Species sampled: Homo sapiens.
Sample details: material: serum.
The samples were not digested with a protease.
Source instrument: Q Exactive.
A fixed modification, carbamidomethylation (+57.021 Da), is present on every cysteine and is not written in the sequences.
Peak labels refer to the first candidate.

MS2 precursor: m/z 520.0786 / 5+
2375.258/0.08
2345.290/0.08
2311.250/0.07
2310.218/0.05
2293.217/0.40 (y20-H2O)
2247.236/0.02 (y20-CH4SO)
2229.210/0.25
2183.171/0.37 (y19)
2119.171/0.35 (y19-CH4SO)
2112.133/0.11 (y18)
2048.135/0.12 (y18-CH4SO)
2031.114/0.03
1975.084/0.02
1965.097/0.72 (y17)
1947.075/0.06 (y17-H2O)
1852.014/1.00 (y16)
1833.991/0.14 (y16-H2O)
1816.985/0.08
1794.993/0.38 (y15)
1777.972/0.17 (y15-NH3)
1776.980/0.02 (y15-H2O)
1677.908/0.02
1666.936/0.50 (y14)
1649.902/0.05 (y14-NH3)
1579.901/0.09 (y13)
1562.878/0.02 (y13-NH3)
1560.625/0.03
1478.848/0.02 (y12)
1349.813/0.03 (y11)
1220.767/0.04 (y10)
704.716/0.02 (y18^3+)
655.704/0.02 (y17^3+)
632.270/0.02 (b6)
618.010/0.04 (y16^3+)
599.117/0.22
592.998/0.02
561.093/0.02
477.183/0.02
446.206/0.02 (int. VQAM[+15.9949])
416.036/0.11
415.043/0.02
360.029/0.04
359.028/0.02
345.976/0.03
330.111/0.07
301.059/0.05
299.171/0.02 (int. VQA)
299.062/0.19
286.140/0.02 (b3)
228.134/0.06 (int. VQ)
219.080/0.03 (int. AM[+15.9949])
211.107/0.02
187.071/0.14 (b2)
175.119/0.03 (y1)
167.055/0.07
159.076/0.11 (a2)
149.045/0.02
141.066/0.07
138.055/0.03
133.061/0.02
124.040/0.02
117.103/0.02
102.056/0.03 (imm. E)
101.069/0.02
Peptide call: GEVQAM[+15.9949]LGQSTEELRVRLASHLR
Confidence: 0.99
Not ruled out: none found
Modified residues: oxidation on M6; Calculated mass: 2595.3551 Da; Error: +0.6 ppm; Matched intensity: 74%; Backbone bonds with an ion: 13 of 22; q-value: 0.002; Source protein: Apolipoprotein E (APOE, P02649); Protein's organism: Homo sapiens; Observed mass: 2595.357 Da; Residues whose order the peaks leave open: G1-E2, L14-L22